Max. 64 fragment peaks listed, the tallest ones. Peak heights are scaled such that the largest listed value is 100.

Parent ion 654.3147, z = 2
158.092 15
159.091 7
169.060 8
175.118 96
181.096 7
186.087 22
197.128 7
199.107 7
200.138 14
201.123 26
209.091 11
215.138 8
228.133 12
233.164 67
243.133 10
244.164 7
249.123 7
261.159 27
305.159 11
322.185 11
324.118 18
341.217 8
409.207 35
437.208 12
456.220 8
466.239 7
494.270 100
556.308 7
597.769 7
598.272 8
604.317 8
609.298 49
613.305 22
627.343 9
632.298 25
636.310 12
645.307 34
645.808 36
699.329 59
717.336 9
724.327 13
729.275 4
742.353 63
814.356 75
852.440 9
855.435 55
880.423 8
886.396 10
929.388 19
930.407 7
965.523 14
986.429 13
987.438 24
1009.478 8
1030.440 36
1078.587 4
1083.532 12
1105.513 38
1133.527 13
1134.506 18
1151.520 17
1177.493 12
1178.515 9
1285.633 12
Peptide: LFTSLDDATFR, carrying a sodium ion in place of a proton (+21.982 Da) at an undetermined site (fairly high, 90%)
Precursor neutral mass: 1306.615 Da
Peaks accounted for: 175.12 [y1]; 322.19 [y2]; 494.27 [y4]; 609.30 [y5]; 597.77 [y10 2+]; 261.16 [b2]; 699.33 [b6]; 814.36 [b7]; 158.09 [y1-NH3]; 305.16 [y2-NH3]; 729.28 [y6-NH3]; 929.39 [y8-NH3]; 1030.44 [y9-NH3]; 233.16 [a2]; 645.31 [prec-H2O 2+]; 201.12 [internal SL]; 249.12 [internal FT]; 598.27 [y10 2+ isotope]; 645.81 [prec-H2O 2+ isotope]

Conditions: Cleaved with trypsin. MS/MS on Q Exactive, fragmentation by HCD.